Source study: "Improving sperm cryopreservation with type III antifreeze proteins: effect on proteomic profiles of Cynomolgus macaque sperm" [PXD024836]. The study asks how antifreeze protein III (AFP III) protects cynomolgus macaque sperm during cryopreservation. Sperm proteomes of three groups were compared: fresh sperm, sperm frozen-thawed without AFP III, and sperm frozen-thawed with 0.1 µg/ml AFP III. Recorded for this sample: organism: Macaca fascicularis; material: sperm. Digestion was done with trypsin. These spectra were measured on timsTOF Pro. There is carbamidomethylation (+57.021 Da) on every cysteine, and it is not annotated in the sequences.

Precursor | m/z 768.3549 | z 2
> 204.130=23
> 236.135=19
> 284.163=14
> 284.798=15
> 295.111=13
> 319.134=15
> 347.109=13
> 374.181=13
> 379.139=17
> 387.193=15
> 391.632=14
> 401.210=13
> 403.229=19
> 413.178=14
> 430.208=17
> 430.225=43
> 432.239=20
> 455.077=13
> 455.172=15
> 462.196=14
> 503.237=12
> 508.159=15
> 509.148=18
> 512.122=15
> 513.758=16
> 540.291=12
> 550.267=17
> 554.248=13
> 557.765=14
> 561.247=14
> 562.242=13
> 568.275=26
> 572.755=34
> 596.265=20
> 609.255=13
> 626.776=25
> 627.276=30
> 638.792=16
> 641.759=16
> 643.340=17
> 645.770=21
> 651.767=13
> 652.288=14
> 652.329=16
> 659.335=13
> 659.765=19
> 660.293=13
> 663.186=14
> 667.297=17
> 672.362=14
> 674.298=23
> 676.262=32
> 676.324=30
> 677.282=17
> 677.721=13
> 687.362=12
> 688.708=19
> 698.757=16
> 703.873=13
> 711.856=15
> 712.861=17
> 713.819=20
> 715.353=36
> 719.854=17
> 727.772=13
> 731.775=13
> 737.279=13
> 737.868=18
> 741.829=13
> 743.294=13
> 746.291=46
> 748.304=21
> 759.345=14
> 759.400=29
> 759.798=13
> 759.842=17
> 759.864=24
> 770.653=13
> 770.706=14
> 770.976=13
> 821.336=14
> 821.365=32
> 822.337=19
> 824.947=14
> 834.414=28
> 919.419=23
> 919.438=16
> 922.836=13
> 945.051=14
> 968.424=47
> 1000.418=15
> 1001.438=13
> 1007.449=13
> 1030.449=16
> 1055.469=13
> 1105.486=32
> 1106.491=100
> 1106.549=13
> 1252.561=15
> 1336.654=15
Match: SPVFHFFEDPEGK (0.99)
Molecular formula: C73H98N16O21
Theoretical neutral mass: 1534.7092 Da
Precursor error: -9.1 ppm
Intensity explained: 27%
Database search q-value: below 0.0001
Stretches of unproven order: S1-P2, E8-D9, P10-K13
Annotated peaks: 284.163 = b3 | 430.225 = y4 | 550.267 = b5-H2O | 561.247 = int HFFE | 626.776 = y10++ | 627.276 = y10++ isotope | 674.298 = y6 | 676.324 = y11++ | 687.362 = a6 | 715.353 = b6 | 759.345 = parent-H2O++ | 759.842 = parent-NH3++ | 821.365 = y7 | 968.424 = y8 | 1105.486 = y9 | 1106.491 = b9 | 1252.561 = y10